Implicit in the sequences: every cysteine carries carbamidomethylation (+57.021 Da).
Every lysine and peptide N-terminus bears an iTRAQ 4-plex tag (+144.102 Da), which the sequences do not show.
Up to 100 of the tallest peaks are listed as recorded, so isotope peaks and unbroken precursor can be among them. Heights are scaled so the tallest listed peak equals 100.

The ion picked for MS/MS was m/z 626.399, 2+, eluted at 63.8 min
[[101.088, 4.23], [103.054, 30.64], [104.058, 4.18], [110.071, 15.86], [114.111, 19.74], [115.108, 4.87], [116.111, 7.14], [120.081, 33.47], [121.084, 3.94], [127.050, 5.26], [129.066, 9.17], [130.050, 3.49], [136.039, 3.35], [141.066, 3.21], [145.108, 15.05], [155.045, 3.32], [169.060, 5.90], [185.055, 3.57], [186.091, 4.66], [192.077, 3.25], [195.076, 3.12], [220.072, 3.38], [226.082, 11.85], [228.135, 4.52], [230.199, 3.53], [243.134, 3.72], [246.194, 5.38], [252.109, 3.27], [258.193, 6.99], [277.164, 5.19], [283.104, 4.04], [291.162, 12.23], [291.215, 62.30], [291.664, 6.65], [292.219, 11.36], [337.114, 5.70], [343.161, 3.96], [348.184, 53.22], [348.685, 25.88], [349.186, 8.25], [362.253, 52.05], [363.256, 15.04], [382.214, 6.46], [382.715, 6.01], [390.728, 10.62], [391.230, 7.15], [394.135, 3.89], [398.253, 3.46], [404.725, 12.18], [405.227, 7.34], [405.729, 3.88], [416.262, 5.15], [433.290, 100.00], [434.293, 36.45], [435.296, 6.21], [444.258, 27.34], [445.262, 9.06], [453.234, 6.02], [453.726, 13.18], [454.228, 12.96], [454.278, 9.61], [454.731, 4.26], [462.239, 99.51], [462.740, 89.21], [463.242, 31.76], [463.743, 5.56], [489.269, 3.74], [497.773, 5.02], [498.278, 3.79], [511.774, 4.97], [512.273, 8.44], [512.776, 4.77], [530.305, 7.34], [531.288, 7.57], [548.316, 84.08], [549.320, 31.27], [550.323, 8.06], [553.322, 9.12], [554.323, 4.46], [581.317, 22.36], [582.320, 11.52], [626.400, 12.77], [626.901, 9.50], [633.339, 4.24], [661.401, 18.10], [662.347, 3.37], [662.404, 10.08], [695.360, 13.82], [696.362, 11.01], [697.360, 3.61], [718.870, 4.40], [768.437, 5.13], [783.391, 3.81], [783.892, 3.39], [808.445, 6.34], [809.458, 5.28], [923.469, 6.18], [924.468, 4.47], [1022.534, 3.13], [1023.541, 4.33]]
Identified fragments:
291.215: y1 +K
454.278: y2 +Y
768.437: y5 +NSL
258.193: b1 +L
230.199: a1
626.400: parent++
145.108: cleaved tag
114.111: tag reporter
115.108: tag reporter
116.111: tag reporter
292.219: y1 13C
626.901: parent++ 13C
Call: LIINSLYK (prob. 90%)
Modifications: only the fixed ones | Chemical formula: C54[13C]6H102N12[15N]2O14 | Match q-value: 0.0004 | Protein's organism: Homo sapiens | Order not fixed by the main ion series: N4-L6

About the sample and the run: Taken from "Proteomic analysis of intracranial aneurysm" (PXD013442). Sample: Homo sapiens. Protease used: trypsin. Fragmentation was carried out by HCD, with LTQ Orbitrap as the instrument.